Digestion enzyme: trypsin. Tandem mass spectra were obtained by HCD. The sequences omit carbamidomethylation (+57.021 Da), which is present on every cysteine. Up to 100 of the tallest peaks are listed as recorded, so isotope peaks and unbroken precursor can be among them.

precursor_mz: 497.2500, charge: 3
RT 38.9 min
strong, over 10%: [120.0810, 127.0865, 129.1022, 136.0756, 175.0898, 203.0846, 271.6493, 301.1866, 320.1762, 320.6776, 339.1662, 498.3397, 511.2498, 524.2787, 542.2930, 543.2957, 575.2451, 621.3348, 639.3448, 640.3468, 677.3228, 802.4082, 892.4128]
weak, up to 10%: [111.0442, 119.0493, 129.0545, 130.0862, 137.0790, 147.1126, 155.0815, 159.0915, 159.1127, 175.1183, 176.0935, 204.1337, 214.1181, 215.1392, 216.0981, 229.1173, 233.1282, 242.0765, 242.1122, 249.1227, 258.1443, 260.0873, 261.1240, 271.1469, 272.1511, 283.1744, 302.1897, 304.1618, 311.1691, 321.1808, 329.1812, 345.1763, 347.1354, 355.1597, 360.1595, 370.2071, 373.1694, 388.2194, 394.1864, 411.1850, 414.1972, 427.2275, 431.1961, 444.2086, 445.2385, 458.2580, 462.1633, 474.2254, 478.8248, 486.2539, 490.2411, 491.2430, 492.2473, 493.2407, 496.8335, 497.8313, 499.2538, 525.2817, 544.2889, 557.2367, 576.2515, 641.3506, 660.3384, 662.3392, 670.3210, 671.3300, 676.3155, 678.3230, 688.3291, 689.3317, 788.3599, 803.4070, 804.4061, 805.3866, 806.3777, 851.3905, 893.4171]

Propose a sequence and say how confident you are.
AMLDSGIYPPGSPGK
Confidence in the match: 99%
Alternatives: none found

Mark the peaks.
639.3448 = y7, 136.0756 = Y immonium, 542.2930 = y6, 320.1762 = y7 2+, 301.1866 = y3, 640.3468 = y7 iso1, 543.2957 = y6 iso1, 127.0865 = int PG-CO, 175.0898 = a2, 320.6776 = y7 2+ iso1, 575.2451 = b6, 802.4082 = y8, 271.6493 = y6 2+, 203.0846 = b2, 339.1662 = int PPGS, 524.2787 = y6-H2O, 621.3348 = y7-H2O, 129.1022 = y1-H2O, 688.3291 = b7, 258.1443 = int SGI, 373.1694 = int LDSG, 803.4070 = y8 iso1, 233.1282 = int YP-CO, 204.1337 = y2, 660.3384 = a7, 137.0790 = Y immonium iso1, 147.1126 = y1, 388.2194 = y4, 360.1595 = int MLD, 491.2430 = p-H2O 3+, 576.2515 = b6 iso1, 283.1744 = y3-H2O, 302.1897 = y3 iso1, 557.2367 = b6-H2O, 242.0765 = int DSG-H2O, 431.1961 = b4, 493.2407 = int PPGSPG, 445.2385 = y5, 272.1511 = y6 2+ iso1, 641.3506 = y7 iso2, 311.1691 = y7-H2O 2+, 242.1122 = int PGS, 689.3317 = b7 iso1, 261.1240 = int YP, 370.2071 = y4-H2O, 525.2817 = y6-H2O iso1, 229.1173 = int LD, 670.3210 = b7-H2O, 155.0815 = int PG, 130.0862 = y1-NH3, 260.0873 = int DSG, 671.3300 = b7-H2O iso1, 427.2275 = y5-H2O, 321.1808 = y7 2+ iso2, 214.1181 = y5-H2O 2+, 851.3905 = b8, 176.0935 = a2 iso1, 804.4061 = y8 iso2

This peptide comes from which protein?
SNARE-associated protein Snapin (SNAPIN, O95295), residues 122 to 136.